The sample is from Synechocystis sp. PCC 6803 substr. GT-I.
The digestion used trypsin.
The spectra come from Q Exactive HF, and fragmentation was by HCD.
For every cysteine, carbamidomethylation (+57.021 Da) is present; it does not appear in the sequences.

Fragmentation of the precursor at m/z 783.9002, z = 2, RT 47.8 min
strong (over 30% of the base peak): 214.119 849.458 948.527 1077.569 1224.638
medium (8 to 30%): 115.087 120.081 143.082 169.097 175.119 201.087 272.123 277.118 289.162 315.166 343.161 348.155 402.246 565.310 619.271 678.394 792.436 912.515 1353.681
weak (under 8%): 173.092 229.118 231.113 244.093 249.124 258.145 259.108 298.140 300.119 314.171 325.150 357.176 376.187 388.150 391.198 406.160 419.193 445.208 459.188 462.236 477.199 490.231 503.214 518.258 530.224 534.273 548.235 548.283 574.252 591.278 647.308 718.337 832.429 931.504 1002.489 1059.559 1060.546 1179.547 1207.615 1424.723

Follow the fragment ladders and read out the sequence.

Since the precursor at m/z 783.9002 has charge 2+, its neutral mass is 1565.786 Da.

The y series goes from the C-terminus, and its starting value is water plus a proton (19.018):
y1 175.119: +156.101 = R
y2 289.162: +114.043 = N
y3 402.246: +113.084 = L/I
y4 565.310: +163.064 = Y
y5 678.394: +113.084 = L/I
y6 792.436: +114.042 = N
y7 849.458: +57.022 = G
y8 948.527: +99.069 = V
y9 1077.569: +129.042 = E
y10 1224.638: +147.069 = F
y11 1353.681: +129.043 = E
y12 1424.723: +71.042 = A
Between the last y ion and the whole peptide (MH+): 142.07 = a mass that would fit A + A

Start at 1.007 (a proton) and follow the b series from the N-terminus:
b2 143.082: +142.075 = a mass that would fit A + A
b3 214.119: +71.037 = A
b4 343.161: +129.042 = E
b5 490.231: +147.070 = F
b6 619.271: +129.040 = E
b7 718.337: +99.066 = V
b(n) 1002.489: +284.152 = a gap that may be Q + R (this step gives no order)

From these steps alone: <gap 142.075>AEFEVGNLYLNR. Any L could be I.

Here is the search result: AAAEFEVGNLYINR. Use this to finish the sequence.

- AA: calculated 142.074, observed 142.075
The whole peptide comes to 1565.784 Da, against 1565.786 measured.

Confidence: firm
Fragment matches: 115.087 [a_2] | 120.081 [immonium F] | 143.082 [b_2] | 173.092 [AE-CO internal] | 175.119 [y_1] | 201.087 [AE internal] | 214.119 [b_3] | 229.118 [EV internal] | 249.124 [EF-CO internal] | 259.108 [EF-H2O internal] | 272.123 [AAE internal] | 277.118 [EF internal] | 289.162 [y_2] | 315.166 [a_4] | 325.150 [b_4-H2O] | 343.161 [b_4] | 348.155 [AEF internal] | 376.187 [FEV internal] | 388.150 [EFE-H2O internal] | 391.198 [NLY internal] | 402.246 [y_3] | 406.160 [EFE internal] | 419.193 [AAEF internal] | 462.236 [a_5] | 477.199 [AEFE internal] | 490.231 [b_5] | 548.283 [y_4-NH3] | 565.310 [y_4] | 591.278 [a_6] | 619.271 [b_6] | 678.394 [y_5] | 718.337 [b_7] | 792.436 [y_6] | 832.429 [y_7-NH3] | 849.458 [y_7] | 931.504 [y_8-NH3] | 948.527 [y_8] | 1002.489 [b_10] | 1059.559 [y_9-H2O] | 1060.546 [y_9-NH3] | 1077.569 [y_9] | 1207.615 [y_10-NH3] | 1224.638 [y_10] | 1353.681 [y_11] | 1424.723 [y_12]